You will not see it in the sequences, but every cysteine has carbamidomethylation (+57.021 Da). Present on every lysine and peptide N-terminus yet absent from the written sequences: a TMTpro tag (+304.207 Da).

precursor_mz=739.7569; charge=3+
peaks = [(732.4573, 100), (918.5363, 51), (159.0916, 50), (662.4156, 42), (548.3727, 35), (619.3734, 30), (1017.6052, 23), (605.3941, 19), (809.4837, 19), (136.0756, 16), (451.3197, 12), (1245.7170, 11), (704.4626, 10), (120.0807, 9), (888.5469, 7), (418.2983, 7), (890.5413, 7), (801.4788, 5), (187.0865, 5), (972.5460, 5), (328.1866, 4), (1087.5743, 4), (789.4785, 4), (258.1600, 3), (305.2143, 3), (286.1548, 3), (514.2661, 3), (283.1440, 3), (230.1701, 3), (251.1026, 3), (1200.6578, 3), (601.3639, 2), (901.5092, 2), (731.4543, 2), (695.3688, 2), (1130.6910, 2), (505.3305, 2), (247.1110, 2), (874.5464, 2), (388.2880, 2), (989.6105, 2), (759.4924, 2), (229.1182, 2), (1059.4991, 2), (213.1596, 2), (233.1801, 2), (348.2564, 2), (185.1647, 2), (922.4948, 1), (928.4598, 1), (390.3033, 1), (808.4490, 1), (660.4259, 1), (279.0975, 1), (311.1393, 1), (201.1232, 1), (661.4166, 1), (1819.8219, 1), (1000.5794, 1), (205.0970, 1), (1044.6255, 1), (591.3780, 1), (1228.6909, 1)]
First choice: ISNIWVLDYFGGPK
Estimated probability: 0.99
Molecular formula: C94[13C]14H163N19[15N]4O26
Monoisotopic mass: 2216.2491 Da
Matched intensity: 91%
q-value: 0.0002
Order not fixed by the main ion series: none
Interpreted peaks: {"imm F": 120.0807, "imm Y": 136.0756, "imm W": 159.0916, "internal-VL-28": 185.1647, "internal-LD-28": 201.1232, "internal-FG": 205.0970, "internal-VL": 213.1596, "internal-LD": 229.1182, "internal-DY-28": 251.1026, "internal-WV-28": 258.1600, "internal-DY": 279.0975, "internal-YF-28": 283.1440, "internal-WV": 286.1548, "intact tag": 305.2143, "internal-YF": 311.1393, "internal-VLD": 328.1866, "a1": 390.3033, "b1": 418.2983, "y1": 451.3197, "b2": 505.3305, "internal-WVLD": 514.2661, "y2": 548.3727, "a3": 591.3780, "b3-18": 601.3639, "y3": 605.3941, "b3": 619.3734, "y4": 662.4156, "a4": 704.4626, "b4": 732.4573, "y5": 809.4837, "a5": 890.5413, "b5-17": 901.5092, "b5": 918.5363, "y6": 972.5460, "a6": 989.6105, "b6-17": 1000.5794, "b6": 1017.6052, "y7": 1087.5743, "b7": 1130.6910, "y8": 1200.6578, "b8-17": 1228.6909, "b8": 1245.7170}

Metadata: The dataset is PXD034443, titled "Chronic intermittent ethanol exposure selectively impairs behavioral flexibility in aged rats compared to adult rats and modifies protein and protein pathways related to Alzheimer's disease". The biological source of the sample is Rattus norvegicus. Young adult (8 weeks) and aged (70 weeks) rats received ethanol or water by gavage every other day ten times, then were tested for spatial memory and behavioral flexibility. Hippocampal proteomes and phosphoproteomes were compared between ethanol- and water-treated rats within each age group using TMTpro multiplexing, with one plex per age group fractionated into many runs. The protein sample was treated with trypsin for digestion. For these measurements the instrument was Q Exactive HF.